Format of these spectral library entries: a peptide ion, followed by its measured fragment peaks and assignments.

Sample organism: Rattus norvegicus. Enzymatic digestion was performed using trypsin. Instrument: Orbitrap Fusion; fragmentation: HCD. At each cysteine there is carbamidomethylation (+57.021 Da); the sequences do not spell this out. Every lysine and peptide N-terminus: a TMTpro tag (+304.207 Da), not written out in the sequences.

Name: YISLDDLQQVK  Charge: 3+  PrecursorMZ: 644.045
120.081  87
136.076  69 (immonium Y)
146.093  36
155.118  30
167.118  86
169.134  35
173.129  151 (internal IS-CO)
175.119  99
182.129  44
183.113  164 (internal IS-H2O)
183.150  26
185.056  27
200.140  43
201.124  250 (internal IS)
212.103  49
229.119  101 (internal LD)
230.171  201
231.062  33 (internal DD)
232.177  47
233.181  77
239.114  108
240.098  134
242.150  57 (internal LQ)
257.125  41 (internal QQ)
294.145  37
298.140  45 (internal SLD-H2O)
305.215  263 (cleaved tag)
316.151  69 (internal SLD)
325.696  54
330.722  32
344.146  84 (internal LDD)
376.289  74
388.289  60
394.752  47
404.284  156
418.299  36
420.242  65
431.179  54 (internal SLDD)
440.284  152 (a1)
451.321  999 (y1)
461.306  195
468.279  739 (b1)
522.358  27
531.341  28
550.390  420 (y2)
553.369  65 (a2)
569.270  28
580.273  48
581.363  457 (b2)
582.273  35
612.288  124
640.400  34 (a3)
650.385  351 (b3-H2O)
660.439  42 (y3-H2O)
661.420  120 (y3-NH3)
668.396  414 (b3)
678.448  120 (y3)
763.468  33 (b4-H2O)
781.480  87 (b4)
789.481  51 (y4-NH3)
896.507  109 (b5)
993.522  30 (b6-H2O)
1011.535  553 (b6)
1124.617  47 (b7)
Confidence in the match: 99%